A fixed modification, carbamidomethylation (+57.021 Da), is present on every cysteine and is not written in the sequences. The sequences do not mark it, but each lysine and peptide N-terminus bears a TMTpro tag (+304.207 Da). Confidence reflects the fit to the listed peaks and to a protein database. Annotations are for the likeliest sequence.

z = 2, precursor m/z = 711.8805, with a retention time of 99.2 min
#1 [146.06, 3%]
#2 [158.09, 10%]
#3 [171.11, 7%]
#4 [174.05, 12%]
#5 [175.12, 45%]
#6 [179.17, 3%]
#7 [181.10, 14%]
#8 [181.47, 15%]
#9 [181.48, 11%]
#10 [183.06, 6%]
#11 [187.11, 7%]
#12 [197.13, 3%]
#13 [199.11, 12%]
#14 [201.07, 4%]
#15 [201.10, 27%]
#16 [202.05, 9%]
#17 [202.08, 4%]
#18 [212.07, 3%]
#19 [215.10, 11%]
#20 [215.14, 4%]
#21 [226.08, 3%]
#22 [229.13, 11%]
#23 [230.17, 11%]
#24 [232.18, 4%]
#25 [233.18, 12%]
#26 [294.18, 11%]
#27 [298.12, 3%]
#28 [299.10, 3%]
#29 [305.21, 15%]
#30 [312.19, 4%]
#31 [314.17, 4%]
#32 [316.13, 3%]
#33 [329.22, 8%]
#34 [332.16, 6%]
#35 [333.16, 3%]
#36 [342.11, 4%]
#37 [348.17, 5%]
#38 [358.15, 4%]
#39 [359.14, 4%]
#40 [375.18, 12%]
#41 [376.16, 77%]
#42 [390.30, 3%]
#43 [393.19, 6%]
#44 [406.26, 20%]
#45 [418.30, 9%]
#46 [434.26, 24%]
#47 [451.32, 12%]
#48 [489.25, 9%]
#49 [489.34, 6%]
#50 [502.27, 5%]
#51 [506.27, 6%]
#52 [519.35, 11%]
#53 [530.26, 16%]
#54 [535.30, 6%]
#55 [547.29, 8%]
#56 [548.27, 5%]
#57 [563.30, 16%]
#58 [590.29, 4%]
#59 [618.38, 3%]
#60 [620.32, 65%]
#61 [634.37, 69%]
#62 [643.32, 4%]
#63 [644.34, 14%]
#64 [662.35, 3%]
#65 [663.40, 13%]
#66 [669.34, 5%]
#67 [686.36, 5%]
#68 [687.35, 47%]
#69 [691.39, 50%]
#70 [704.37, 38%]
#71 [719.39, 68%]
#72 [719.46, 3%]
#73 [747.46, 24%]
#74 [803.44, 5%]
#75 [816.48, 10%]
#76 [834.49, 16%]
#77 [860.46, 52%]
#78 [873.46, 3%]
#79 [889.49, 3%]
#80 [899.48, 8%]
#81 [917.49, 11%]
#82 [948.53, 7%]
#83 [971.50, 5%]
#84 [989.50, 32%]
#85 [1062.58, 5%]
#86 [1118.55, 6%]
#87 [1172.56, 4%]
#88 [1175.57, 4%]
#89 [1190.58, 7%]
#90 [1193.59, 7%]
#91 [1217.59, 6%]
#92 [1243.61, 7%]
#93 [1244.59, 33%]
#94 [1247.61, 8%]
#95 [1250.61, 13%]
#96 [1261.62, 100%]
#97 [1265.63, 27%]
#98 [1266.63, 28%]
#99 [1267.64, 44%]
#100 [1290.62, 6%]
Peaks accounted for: {"y1-NH3": 158.09, "y1": 175.12, "int PTL-H2O": 294.18, "intact tag": 305.21, "int PTL": 312.19, "y2-H2O": 375.18, "y2-NH3": 376.16, "y2": 393.19, "a1": 406.26, "b1": 434.26, "y3-NH3": 489.25, "y3": 506.27, "int PTLW(diox)": 530.26, "a2": 535.30, "b2": 563.30, "y4-NH3": 590.29, "b3": 620.32, "y5-H2O": 686.36, "y5-NH3": 687.35, "a4": 691.39, "y5": 704.37, "b4": 719.39, "y6": 803.44, "y7": 860.46, "a6": 889.49, "b6-H2O": 899.48, "b6": 917.49, "y8-H2O": 971.50, "y8": 989.50}
Candidates: {"EEGVPTLW(diox)R": "probable, 90%"}
Modified residues: dioxidation on W8 | Theoretical neutral mass: 1421.7475 Da | Precursor error: -0.8 ppm | Backbone bonds with an ion: 7 of 8 | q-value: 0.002 | Source protein: Mitochondrial 2-oxoglutarate/malate carrier protein (Slc25a11, Q9CR62) | Organism: Mus musculus | Residues the ladder does not order: P5-T6

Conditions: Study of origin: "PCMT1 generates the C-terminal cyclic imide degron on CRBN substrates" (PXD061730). Organisms in this study: Homo sapiens and Mus musculus. Experimental condition: run type: fraction series; material: hippocampus; tmt channels: wild type and Crbn knockout mice (4 each); fraction: 4. The protease here was trypsin. Spectra were recorded on Orbitrap Eclipse using HCD fragmentation.